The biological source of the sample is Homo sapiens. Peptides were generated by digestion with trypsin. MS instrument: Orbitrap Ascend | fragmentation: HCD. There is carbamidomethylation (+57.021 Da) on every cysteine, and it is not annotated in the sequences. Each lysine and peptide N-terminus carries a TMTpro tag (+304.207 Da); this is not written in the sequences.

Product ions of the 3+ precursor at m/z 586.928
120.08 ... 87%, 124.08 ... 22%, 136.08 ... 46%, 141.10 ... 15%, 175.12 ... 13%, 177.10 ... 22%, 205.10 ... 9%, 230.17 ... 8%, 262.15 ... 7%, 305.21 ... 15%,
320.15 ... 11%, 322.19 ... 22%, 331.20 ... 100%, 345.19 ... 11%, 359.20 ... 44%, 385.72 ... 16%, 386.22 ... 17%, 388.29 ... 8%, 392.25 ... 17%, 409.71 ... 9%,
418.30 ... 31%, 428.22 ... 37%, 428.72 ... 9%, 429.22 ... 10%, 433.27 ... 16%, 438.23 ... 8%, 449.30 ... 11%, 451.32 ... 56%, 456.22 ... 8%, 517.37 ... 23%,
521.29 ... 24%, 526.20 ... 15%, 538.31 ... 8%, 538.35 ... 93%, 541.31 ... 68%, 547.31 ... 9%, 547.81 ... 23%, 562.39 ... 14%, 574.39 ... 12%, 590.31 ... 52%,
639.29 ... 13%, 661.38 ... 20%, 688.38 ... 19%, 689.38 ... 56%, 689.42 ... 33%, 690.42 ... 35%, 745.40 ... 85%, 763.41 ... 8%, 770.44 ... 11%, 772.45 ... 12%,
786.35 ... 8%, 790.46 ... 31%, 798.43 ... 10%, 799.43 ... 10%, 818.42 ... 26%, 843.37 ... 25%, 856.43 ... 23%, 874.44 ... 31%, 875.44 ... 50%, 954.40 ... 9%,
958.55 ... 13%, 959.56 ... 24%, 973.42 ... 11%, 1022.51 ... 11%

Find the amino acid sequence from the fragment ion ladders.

The precursor has m/z 586.928 and charge 3+, which gives a neutral mass of 1757.762 Da.

y series | from C-terminus | start H2O + H+ (19.018):
y1 175.12: +156.10 = R
y2 262.15: +87.03 = S
y3 359.20: +97.05 = P
y4 526.20: +167.00 = S(+79.97)
y5 639.29: +113.09 = L/I
y6 786.35: +147.06 = F
y7 843.37: +57.02 = G
What remains between the final y ion and the whole peptide (MH+)? 915.40 = an unresolved gap

The b series is read from the N-terminus and starts from a proton (1.007):
b1 392.25: +391.24 = S with the terminal +304.21
b2 521.29: +129.04 = E
b(n) 973.42: +452.13 = an unresolved gap

Across the two ladders, b 521.29 to the complement of y 843.37: 395.12 = an unresolved gap

Putting the steps together: SE<395.12>GFLS[+79.9663]PSR. This is not a full sequence. Mass does not tell L from I, so L stands for either.

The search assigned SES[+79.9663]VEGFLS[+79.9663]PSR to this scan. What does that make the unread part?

Gap 395.12 -> S[+79.9663]VE (395.109)
Calculated mass 1757.760 Da; observed 1757.762 Da.

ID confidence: near certain
What each peak is:
120.08 immonium F
745.40 y7-98
541.31 y5-98
689.38 b4-98
590.31 b3-98
875.44 b6-98
359.20 y3
428.22 y4-98
874.44 y8-98
818.42 b5-98
843.37 y7
521.29 b2
177.10 int GF-28
688.38 y6-98
392.25 b1
305.21 tag ion
526.20 y4
639.29 y5
175.12 y1
973.42 b6
320.15 y5^2+
1022.51 b7-98
954.40 y8-18
205.10 int GF
786.35 y6
262.15 y2